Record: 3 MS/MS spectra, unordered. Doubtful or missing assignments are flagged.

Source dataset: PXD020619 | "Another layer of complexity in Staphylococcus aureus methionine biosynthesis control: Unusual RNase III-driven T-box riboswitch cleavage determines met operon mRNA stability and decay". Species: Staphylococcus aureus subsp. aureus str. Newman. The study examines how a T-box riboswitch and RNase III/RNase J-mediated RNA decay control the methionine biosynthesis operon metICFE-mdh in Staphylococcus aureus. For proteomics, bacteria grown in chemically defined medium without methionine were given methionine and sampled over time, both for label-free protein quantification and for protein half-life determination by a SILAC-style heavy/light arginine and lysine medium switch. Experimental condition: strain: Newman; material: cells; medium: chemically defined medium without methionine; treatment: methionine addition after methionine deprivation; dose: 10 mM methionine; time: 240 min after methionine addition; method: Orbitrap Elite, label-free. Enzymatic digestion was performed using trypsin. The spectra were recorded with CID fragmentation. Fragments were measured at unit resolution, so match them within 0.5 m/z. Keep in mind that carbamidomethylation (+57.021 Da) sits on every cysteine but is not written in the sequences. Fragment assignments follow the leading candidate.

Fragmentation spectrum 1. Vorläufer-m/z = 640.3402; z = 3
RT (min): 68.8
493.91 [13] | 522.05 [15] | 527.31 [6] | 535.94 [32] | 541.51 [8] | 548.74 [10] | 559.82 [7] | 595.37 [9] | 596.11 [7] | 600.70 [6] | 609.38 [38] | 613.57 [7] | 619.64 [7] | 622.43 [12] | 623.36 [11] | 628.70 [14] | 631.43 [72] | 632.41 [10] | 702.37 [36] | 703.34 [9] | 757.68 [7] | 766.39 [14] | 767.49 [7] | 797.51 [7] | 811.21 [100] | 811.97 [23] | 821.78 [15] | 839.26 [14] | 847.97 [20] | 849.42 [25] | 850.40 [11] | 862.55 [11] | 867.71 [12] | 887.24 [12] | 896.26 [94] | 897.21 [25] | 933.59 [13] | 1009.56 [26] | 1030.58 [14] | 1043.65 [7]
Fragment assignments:
702.37,y6
849.42,y7 +F
493.91,y8(2+) +H
1043.65,y9 +G
811.21,y14(2+)
867.71,y15(2+) +L
896.26,y16(2+) +G
933.59,b9
535.94,b10(2+) +H
609.38,b11(2+) +F
757.68,b14(2+) +APQ
821.78,b15(2+) +Q
887.24,b16(2+) +M
631.43,y5 or y11(2+)
703.34,y6 iso1
850.40,y7 iso1
Best match: KGLPYVFAGHFAPQQMK (99%)
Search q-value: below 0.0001

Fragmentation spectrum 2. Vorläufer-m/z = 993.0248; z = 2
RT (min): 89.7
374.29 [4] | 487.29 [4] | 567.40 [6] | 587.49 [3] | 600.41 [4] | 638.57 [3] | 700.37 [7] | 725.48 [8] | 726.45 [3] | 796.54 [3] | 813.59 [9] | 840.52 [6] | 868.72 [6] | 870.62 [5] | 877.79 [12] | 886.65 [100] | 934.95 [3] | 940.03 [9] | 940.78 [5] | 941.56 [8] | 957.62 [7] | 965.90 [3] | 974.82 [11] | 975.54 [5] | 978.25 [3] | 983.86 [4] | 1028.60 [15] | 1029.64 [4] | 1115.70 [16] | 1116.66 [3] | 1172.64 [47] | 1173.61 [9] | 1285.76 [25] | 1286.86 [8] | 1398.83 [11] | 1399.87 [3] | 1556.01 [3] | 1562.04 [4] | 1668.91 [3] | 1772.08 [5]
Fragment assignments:
567.40,y5
638.57,y6 +A
725.48,y7 +S
840.52,y8 +D
941.56,y9 +T
1028.60,y10 +S
1115.70,y11 +S
1172.64,y12 +G
1285.76,y13 +L
1398.83,y14 +I
1772.08,y17 +PLY
886.65,y17(2+)
587.49,b5
813.59,b7 +IL
870.62,b8 +G
957.62,b9 +S
1556.01,b15
1668.91,b16 +L
877.79,y17-H2O(2+)
796.54,b7-NH3
726.45,y7 iso1
1029.64,y10 iso1
1116.66,y11 iso1
1173.61,y12 iso1
1286.86,y13 iso1
1399.87,y14 iso1
Best match: NVPLYILGSSTDSAHLAAR (50%); NVPLYILGSSTDSAHIAAR (50%)
I/L variants: identical fragment masses.

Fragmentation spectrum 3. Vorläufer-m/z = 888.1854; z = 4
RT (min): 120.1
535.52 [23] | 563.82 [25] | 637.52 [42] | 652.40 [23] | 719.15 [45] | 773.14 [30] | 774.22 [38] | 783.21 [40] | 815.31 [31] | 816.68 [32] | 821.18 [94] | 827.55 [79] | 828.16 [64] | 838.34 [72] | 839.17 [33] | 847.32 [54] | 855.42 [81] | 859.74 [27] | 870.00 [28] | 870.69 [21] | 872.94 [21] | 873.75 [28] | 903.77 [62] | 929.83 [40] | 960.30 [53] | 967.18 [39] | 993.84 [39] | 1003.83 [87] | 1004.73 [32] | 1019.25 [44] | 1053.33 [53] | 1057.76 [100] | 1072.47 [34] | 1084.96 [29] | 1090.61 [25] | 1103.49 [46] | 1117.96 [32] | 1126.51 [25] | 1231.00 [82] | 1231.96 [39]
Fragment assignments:
535.52,y9(2+)
1126.51,y10 +G
563.82,y10(2+)
637.52,y11(2+) +F
903.77,y15(2+)
960.30,y16(2+) +L
1003.83,y17(2+) +S
1053.33,y18(2+) +V
1117.96,y19(2+) +E
1231.00,y21(2+) +PE
870.00,y22(3+) +F
967.18,y24(3+) +YK
1019.25,y26(3+) +GV
652.40,b6
815.31,b7 +Y
1090.61,b9 +KF
773.14,b13(2+)
816.68,b14(2+) +S
872.94,b15(2+) +L
993.84,b17(2+) +LQ
1057.76,b18(2+) +Q
929.83,b16(2+) or b24(3+)
Best match: DQHDGVYKFPEEVSLLQQYFGPAHQQAYVR (99%)
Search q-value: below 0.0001